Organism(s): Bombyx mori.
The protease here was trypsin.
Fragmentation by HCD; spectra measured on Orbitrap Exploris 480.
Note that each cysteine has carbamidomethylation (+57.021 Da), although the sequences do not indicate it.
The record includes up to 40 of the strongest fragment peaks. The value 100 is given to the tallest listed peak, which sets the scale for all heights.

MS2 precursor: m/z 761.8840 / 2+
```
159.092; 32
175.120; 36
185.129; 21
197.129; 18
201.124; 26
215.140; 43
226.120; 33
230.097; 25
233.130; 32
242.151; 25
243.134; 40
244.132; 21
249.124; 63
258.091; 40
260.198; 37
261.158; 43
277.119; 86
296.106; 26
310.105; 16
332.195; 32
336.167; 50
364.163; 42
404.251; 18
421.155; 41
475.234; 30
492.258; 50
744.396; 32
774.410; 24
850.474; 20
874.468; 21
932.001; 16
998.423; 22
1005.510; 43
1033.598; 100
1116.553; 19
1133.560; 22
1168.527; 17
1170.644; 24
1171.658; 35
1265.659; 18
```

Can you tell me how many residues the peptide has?
Peptide length = 13 residues.

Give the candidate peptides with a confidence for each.
* FEIQMNNLEGSLK: 99%

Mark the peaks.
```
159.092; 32 unassigned
175.120; 36 unassigned
185.129; 21 unassigned
197.129; 18 unassigned
201.124; 26 unassigned
215.140; 43 unassigned
226.120; 33 unassigned
230.097; 25 unassigned
233.130; 32 unassigned
242.151; 25 unassigned
243.134; 40 unassigned
244.132; 21 unassigned
249.124; 63 a2
258.091; 40 unassigned
260.198; 37 y2
261.158; 43 unassigned
277.119; 86 b2
296.106; 26 unassigned
310.105; 16 unassigned
332.195; 32 unassigned
336.167; 50 unassigned
364.163; 42 unassigned
404.251; 18 y4
421.155; 41 unassigned
475.234; 30 unassigned
492.258; 50 unassigned
744.396; 32 unassigned
774.410; 24 unassigned
850.474; 20 unassigned
874.468; 21 y8
932.001; 16 unassigned
998.423; 22 unassigned
1005.510; 43 y9
1033.598; 100 unassigned
1116.553; 19 y10-NH3
1133.560; 22 y10
1168.527; 17 unassigned
1170.644; 24 unassigned
1171.658; 35 unassigned
1265.659; 18 unassigned
```